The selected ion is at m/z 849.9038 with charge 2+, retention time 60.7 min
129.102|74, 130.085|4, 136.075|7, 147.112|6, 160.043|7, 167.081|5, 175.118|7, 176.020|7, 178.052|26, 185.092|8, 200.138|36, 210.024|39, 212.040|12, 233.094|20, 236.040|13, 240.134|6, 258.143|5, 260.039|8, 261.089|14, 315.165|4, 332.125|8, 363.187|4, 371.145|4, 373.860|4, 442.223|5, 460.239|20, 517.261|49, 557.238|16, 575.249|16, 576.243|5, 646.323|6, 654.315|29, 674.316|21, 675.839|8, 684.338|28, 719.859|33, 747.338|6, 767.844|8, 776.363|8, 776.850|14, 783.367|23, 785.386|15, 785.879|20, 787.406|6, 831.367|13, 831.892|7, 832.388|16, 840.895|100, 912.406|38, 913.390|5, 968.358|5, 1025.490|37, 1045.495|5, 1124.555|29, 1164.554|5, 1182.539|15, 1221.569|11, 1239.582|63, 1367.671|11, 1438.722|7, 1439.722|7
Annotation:
y1 147.112
y3 363.187
y4 460.239
y5 517.261
y6 654.315
y7 783.367
y8 912.406
y9 1025.490
y10 1124.555
y12 1367.671
y12 2+ 684.338
y13 1438.722
y13 2+ 719.859
y14 2+ 785.386
b2 261.089
b3 332.125
b5 575.249
b6 674.316
b7 787.406
b9 1045.495
b10 1182.539
b11 1239.582
b14 2+ 776.850
y1-H2O 129.102
y1-NH3 130.085
y2-H2O 258.143
y4-H2O 442.223
y12-NH3 2+ 675.839
y14-H2O 2+ 776.363
b5-H2O 557.238
b10-H2O 1164.554
b11-H2O 1221.569
b14-H2O 2+ 767.844
a2 233.094
a6 646.323
parent-H2O 2+ 840.895
internal-PS-H2O 167.081
internal-PS 185.092
internal-AK 200.138
internal-AKD 315.165
y13 iso1 1439.722
Proposed peptides: {"EMAKDVIEEHGPSEK": "99%"}
Modifications: none
Calculated mass: 1697.7931 Da
Error: -0.0 ppm
Backbone bonds with an ion: 12 of 14
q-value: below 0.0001
Measured neutral mass: 1697.793 Da

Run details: Species listed for the study: Homo sapiens and Mus musculus. Protease for the digest: trypsin. Data were collected on Q Exactive.